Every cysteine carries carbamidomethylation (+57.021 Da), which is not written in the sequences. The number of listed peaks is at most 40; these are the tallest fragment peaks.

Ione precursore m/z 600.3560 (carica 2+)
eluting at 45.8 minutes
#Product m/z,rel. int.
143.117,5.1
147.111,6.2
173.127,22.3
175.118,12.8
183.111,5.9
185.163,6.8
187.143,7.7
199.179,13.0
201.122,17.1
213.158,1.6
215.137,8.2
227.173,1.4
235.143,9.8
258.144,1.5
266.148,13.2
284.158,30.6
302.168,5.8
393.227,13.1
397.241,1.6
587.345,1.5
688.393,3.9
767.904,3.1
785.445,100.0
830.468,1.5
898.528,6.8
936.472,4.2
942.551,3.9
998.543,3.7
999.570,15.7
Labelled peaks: 175.12 [y1] | 587.35 [y5] | 688.39 [y6] | 785.45 [y7] | 393.23 [y7^2] | 898.53 [y8] | 999.57 [y9] | 201.12 [b2] | 302.17 [b3] | 183.11 [b2-H2O] | 284.16 [b3-H2O] | 397.24 [b4-H2O] | 173.13 [a2] | 187.14 [internal TL-CO] | 215.14 [internal TL]
Matches: {"VTTLPTLQ(deam)VAR": "95%"}
Theoretical neutral mass: 1198.6921 Da
Mass error: +4.4 ppm
Bonds covered: 6 of 10
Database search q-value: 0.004
Order not fixed by the main ion series: V1-T2, L7-A10

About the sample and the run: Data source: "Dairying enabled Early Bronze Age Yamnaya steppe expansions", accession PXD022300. Experimental condition: organism: Homo sapiens; material: dental calculus (ancient). The protease here was trypsin. The data come from Q Exactive HF.